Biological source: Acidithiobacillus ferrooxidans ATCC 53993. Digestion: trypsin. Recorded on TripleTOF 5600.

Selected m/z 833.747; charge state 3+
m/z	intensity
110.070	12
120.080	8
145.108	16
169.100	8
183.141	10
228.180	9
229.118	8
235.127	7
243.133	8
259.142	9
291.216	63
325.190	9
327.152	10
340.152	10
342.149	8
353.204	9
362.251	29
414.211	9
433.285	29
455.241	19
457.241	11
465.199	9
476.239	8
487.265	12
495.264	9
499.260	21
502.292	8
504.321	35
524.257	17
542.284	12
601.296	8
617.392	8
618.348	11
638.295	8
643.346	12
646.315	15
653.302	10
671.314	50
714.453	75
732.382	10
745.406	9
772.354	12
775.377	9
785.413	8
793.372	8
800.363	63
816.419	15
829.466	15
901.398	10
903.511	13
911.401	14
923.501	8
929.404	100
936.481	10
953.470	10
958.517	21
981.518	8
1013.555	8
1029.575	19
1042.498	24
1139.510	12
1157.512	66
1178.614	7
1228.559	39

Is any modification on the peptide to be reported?
Yes. Modification(s): an iTRAQ 4-plex tag on the N-terminus and an iTRAQ 4-plex tag on K20.

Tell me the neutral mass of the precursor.
M = (m/z − 1.00728) × 3 = 2498.219 Da.

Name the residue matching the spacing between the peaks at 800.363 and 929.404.
Observed 129.041, residue mass 129.043, matched to glutamate (E).

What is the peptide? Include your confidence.
(+144.10)-FYSEEELDALEAEDPLAAAK(+144.10)
Posterior probability: 99%

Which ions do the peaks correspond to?
120.080 [Imm-F], 145.108 [intact tag], 229.118 [LD internal], 243.133 [EL internal], 291.216 [y1], 362.251 [y2], 433.285 [y3], 455.241 [b2], 504.321 [y4], 524.257 [b3-H2O], 653.302 [b4-H2O], 671.314 [b4], 714.453 [y6], 800.363 [b5], 911.401 [b6-H2O], 929.404 [b6], 958.517 [y8], 1029.575 [y9], 1042.498 [b7], 1139.510 [b8-H2O], 1157.512 [b8], 1228.559 [b9]